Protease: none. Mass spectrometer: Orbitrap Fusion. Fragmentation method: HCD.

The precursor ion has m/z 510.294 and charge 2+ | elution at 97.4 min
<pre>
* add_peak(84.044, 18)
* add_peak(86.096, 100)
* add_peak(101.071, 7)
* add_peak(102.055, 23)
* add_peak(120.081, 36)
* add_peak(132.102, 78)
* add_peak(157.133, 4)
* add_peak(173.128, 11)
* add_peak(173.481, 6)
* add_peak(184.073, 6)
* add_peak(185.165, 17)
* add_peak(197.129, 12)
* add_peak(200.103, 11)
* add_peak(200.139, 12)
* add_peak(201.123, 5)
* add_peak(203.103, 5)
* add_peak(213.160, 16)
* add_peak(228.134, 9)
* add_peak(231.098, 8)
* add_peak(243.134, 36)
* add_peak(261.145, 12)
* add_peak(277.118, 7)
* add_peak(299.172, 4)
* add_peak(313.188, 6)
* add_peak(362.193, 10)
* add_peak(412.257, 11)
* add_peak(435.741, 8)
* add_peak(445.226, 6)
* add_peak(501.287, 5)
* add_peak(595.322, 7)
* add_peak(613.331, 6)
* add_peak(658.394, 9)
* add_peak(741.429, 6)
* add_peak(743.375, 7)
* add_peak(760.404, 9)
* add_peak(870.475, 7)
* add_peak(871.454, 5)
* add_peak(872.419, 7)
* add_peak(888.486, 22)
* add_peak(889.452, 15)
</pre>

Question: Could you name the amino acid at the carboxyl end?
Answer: Leucine or isoleucine (L/I)

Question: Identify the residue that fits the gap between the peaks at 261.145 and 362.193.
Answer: The separation is 101.048, consistent with threonine (T) at residue mass 101.048.

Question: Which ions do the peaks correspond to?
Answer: 132.10 [y1 +L], 261.15 [y2 +E], 362.19 [y3 +T], 213.16 [b2 +VL], 412.26 [b4 +AQ], 658.39 [b6 +VF], 888.49 [b8 +TE], 243.13 [y2-18], 741.43 [b7-18], 870.48 [b8-18], 871.45 [b8-17], 185.17 [a2], 501.29 [precursor-18^2], 200.10 [int AQ], 200.14 [int QV-28], 203.10 [int TE-28], 228.13 [int QV], 231.10 [int TE], 299.17 [int AQV], 313.19 [int LAQ], 84.04 [Imm-E-18], 86.10 [Imm-L/I], 101.07 [Imm-Q], 102.06 [Imm-E], 120.08 [Imm-F]

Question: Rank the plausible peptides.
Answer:
- VLAQVFTEL (prob. 99%)

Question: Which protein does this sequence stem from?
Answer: Midasin (MDN1, Q9NU22), residues 4641 to 4649.

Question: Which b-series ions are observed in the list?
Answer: b2, b4, b6 and b8.

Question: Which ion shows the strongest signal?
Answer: Peak m/z 86.096 -> Imm-L/I: the immonium ion of leucine or isoleucine.